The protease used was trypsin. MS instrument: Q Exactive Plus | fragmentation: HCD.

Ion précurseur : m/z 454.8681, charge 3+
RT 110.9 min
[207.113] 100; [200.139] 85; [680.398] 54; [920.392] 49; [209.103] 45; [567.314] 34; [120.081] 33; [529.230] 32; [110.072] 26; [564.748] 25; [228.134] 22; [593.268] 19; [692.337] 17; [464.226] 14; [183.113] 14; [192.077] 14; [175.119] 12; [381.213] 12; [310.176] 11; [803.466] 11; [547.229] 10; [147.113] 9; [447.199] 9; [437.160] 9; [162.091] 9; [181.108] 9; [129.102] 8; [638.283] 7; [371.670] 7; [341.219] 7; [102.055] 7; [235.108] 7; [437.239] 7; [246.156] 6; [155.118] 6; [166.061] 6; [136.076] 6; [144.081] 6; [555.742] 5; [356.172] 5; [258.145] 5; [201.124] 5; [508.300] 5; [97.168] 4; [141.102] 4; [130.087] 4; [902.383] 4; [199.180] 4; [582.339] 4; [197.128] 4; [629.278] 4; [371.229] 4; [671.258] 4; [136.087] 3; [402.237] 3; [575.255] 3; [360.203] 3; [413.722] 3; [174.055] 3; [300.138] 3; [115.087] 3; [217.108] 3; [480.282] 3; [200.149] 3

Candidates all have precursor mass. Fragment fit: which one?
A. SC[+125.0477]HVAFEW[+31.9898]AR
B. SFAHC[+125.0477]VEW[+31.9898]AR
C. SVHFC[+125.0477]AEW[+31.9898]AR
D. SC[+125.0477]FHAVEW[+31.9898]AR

Pick B, SFAHC[+125.0477]VEW[+31.9898]AR. Compare the matched b and y ions: 5 for A, 11 for B, 5 for C and 7 for D.

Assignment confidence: probable
Peak assignments: y_1 +R = 175.119, y_2 +A = 246.156, y_3 +W[+31.9898] = 464.226, y_4 +E = 593.268, y_5 +V = 692.337, y_6 +C[+125.0477] = 920.392, y_7^2 +H = 529.230, y_8^2 +A = 564.748, y_9^2 +F = 638.283, b_2 +SF = 235.108, b_5 +AHC[+125.0477] = 671.258, y_3-NH3 = 447.199, y_4-H2O = 575.255, y_6-H2O = 902.383, y_8-H2O^2 = 555.742, y_9-H2O^2 = 629.278, a_2 = 207.113, int(AH-CO) = 181.108, int(AH) = 209.103, int(FAH) = 356.172, int(AHC[+125.0477]) = 437.160, immonium E = 102.055, immonium H = 110.072, immonium F = 120.081